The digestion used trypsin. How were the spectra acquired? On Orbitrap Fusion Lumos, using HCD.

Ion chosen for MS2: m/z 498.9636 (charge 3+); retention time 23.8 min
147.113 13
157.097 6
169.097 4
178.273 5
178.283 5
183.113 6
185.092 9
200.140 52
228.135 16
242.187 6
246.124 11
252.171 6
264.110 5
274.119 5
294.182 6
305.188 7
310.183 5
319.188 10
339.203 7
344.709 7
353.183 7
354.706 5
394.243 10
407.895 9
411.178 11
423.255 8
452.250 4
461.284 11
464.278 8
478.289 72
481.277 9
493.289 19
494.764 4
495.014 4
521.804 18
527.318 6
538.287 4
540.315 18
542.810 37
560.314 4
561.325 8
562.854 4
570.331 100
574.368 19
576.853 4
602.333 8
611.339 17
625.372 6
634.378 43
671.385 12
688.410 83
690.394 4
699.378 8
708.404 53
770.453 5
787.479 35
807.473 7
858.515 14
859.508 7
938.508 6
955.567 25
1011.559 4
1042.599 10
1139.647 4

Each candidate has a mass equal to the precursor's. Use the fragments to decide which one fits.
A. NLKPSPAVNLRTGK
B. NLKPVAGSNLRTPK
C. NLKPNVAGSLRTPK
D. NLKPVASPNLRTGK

Answer A: NLKPSPAVNLRTGK.

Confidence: 0.99
Fragment annotation:
147.113: y1
157.097: PS-28 internal
169.097: PA internal
185.092: PS internal
200.140: a2
228.135: b2
242.187: LK internal
310.183: b6-18^2+
319.188: b6^2+
339.203: b3-17
344.709: y6^2+
353.183: PSPA internal
354.706: b7^2+
394.243: y7^2+
423.255: y12^3+
452.250: PSPAV internal
461.284: y4
478.289: y9^2+
493.289: precursor-17^3+
521.804: y10^2+
540.315: b5
561.325: y11-18^2+
570.331: y11^2+
574.368: y5
625.372: y12-18^2+
634.378: y12^2+
671.385: y6-17
688.410: y6
690.394: b7-18
708.404: b7
770.453: y7-17
787.479: y7
807.473: b8
858.515: y8
955.567: y9
1042.599: y10
1139.647: y11